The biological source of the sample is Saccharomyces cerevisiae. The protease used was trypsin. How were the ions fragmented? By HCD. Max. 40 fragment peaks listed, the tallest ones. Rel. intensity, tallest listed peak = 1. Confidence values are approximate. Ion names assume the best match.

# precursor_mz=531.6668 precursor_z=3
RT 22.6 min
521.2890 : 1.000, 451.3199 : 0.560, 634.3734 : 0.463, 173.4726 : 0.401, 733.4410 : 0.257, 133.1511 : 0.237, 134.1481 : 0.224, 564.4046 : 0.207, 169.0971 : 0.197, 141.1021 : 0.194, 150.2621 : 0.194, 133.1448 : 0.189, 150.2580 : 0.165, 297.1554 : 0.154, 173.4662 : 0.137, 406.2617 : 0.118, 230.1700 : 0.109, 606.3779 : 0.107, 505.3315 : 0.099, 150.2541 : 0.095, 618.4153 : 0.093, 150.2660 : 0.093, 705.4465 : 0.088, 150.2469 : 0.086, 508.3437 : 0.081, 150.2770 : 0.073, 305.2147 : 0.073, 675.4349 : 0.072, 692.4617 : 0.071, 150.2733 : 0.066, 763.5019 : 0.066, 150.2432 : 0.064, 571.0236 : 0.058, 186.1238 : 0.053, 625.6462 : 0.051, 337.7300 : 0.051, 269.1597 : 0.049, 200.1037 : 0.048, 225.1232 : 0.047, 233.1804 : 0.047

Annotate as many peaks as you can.
451.32 = y1 | 564.40 = y2 | 692.46 = y3 | 763.50 = y4 | 406.26 = b1 | 521.29 = b2 | 634.37 = b3 | 733.44 = b4 | 675.43 = y3-NH3 | 606.38 = a3 | 705.45 = a4 | 141.10 = int. PA-CO | 169.10 = int. PA | 200.10 = int. AQ | 297.16 = int. PAQ | 305.21 = tag ion

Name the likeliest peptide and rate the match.
[+304.2054]-TDLVPAQLK[+304.2054] (0.99)